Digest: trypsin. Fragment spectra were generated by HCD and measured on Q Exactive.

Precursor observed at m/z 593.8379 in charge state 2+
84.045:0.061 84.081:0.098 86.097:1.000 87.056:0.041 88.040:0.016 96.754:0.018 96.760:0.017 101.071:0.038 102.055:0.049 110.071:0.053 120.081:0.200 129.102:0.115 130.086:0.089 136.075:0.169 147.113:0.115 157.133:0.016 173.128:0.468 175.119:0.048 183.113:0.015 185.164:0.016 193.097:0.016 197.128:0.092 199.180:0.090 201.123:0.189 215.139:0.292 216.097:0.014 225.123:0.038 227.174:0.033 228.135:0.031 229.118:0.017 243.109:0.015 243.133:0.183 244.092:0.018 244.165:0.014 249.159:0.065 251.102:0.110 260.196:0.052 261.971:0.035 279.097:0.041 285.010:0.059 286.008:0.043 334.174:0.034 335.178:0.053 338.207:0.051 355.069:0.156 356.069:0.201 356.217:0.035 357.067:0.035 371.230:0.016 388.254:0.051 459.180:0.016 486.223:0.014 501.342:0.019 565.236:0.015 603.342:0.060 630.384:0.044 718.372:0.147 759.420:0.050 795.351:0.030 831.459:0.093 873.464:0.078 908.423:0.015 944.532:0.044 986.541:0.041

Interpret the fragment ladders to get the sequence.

The precursor is at m/z 593.8379, its charge is 2+, and its neutral mass is 1185.661 Da.

y ladder (C-terminus first), start = water + proton (19.018):
y1 147.113: +128.095 = K
y2 260.196: +113.083 = L/I
y3 388.254: +128.058 = Q
y5 603.342: +215.088 = maybe N + T, or Q + S; order not shown
y6 718.372: +115.030 = D
y7 831.459: +113.087 = L/I
y8 944.532: +113.073 = L/I
What remains between the final y ion and the whole peptide (MH+)? 242.14 = maybe E + L/I, or K + N; order not shown

b series, read from the N-terminus, beginning at a proton (1.007):
b2 243.133: +242.126 = maybe E + L/I, or K + N; order not shown
b3 356.217: +113.084 = L/I

These steps get as far as [242.126 Da]LLD[215.088 Da]QLK, leaving the gaps open. Each L may be isoleucine.

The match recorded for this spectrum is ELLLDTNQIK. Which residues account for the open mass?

EL weighs 242.127, for the gap of 242.126.
TN weighs 215.091, for the gap of 215.088.
Peptide mass: 1185.661 Da (calculated).

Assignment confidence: 99%
Marked peaks: 84.045 is immonium E-H2O | 84.081 is immonium K-NH3 | 86.097 is immonium L/I | 87.056 is immonium N | 88.040 is immonium D | 101.071 is immonium Q | 102.055 is a1 | 129.102 is y1-H2O | 130.086 is y1-NH3 | 147.113 is y1 | 199.180 is int(LL-CO) | 201.123 is int(LD-CO) | 215.139 is a2 | 216.097 is int(TN) | 225.123 is b2-H2O | 227.174 is int(LL) | 229.118 is int(LD) | 243.109 is int(NQ) | 243.133 is b2 | 260.196 is y2 | 338.207 is b3-H2O | 356.217 is b3 | 371.230 is y3-NH3 | 388.254 is y3 | 459.180 is int(DTNQ) | 603.342 is y5 | 718.372 is y6 | 831.459 is y7 | 944.532 is y8